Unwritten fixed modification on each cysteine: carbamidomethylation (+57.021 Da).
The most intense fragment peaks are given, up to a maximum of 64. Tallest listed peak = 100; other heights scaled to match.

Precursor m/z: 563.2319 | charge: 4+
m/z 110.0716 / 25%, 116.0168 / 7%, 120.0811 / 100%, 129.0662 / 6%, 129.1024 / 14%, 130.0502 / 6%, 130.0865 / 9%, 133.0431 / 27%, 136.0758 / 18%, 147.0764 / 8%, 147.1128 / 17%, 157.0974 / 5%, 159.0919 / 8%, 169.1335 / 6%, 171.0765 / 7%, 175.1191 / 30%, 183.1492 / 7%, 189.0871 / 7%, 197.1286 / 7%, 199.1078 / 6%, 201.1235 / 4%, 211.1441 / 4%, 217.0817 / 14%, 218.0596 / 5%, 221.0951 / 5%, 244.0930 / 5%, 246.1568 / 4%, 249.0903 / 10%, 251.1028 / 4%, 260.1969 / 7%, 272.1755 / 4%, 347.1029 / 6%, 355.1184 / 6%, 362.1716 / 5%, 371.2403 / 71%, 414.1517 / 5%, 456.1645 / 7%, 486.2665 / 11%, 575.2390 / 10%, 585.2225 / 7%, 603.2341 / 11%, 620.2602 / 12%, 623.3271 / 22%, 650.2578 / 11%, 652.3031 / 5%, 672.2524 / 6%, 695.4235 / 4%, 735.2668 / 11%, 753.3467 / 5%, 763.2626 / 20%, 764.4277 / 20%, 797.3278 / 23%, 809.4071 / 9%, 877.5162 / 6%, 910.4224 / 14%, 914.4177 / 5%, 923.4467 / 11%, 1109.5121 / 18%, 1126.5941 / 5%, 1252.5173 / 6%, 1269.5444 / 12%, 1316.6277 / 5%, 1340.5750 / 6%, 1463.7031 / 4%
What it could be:
1. CGHTFCFACGENWHDPVR (confidence 0.99)
Molecular formula: C96H132N30O28S3; Theoretical neutral mass: 2248.8989 Da; Mass error: -0.2 ppm; Backbone bonds with an ion: 14 of 17; Neutral mass: 2248.898 Da; Order not fixed by the main ion series: C1-G2, G10-E11, P16-V17
Matched peaks: 110.0716 immonium H | 120.0811 immonium F | 133.0431 a1 | 159.0919 immonium W | 169.1335 internal-PV-CO | 175.1191 y1 | 197.1286 internal-PV | 218.0596 b2 | 244.0930 internal-EN | 347.1029 internal-CGE | 355.1184 b3 | 371.2403 y3 | 456.1645 b4 | 486.2665 y4 | 575.2390 a5 | 585.2225 b5-H2O | 603.2341 b5 | 623.3271 y5 | 735.2668 a6 | 763.2626 b6 | 809.4071 y6 | 923.4467 y7 | 1109.5121 y9 | 1252.5173 y10-NH3 | 1269.5444 y10 | 1340.5750 y11

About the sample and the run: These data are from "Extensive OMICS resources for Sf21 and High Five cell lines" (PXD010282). Organisms in this study: Spodoptera frugiperda and Trichoplusia ni. Sample conditions: strain: Sf21; material: cells; extract: tryptic peptides, high pH reversed-phase prefractionated; method: MaxQuant Andromeda peak list, HCD FTMS. The peptides come from proteins digested with trypsin. Fragment peaks have been charge-reduced to 1+ wherever their charge could be determined.